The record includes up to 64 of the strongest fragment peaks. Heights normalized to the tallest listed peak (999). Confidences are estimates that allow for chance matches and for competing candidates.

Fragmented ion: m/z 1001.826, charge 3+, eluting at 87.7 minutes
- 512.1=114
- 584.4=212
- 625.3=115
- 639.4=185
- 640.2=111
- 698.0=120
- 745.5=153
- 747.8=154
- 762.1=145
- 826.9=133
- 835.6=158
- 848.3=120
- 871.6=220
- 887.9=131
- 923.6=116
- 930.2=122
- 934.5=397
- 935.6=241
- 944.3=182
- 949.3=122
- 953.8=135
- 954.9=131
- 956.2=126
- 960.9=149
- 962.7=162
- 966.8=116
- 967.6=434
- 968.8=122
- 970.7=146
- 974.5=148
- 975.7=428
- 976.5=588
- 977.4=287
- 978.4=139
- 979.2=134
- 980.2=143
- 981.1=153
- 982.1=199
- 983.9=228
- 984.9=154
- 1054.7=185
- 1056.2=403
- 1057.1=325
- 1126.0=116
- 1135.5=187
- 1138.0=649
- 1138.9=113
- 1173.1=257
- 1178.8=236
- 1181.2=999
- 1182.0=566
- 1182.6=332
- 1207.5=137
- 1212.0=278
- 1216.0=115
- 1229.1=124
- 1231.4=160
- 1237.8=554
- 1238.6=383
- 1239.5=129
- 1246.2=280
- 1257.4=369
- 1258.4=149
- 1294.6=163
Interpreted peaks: y9++ 584.4 | y11++ 698.0 | y12++ 762.1 | y13++ 835.6 | y17++ 1056.2 | y18++ 1138.0 | y19++ 1181.2 | y20++ 1237.8 | y21++ 1294.6 | b17++ 967.6 | b6-H2O+ 625.3
Best candidate: EASELLSYLQEAFQVQPEEHQQMLR
Estimated probability: 0.90
Modifications: none; Elemental formula: C131H203N35O44S

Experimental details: Proteins were digested with trypsin. Fragmentation mode: CID. MS2 resolution: low (0.5 m/z tolerance).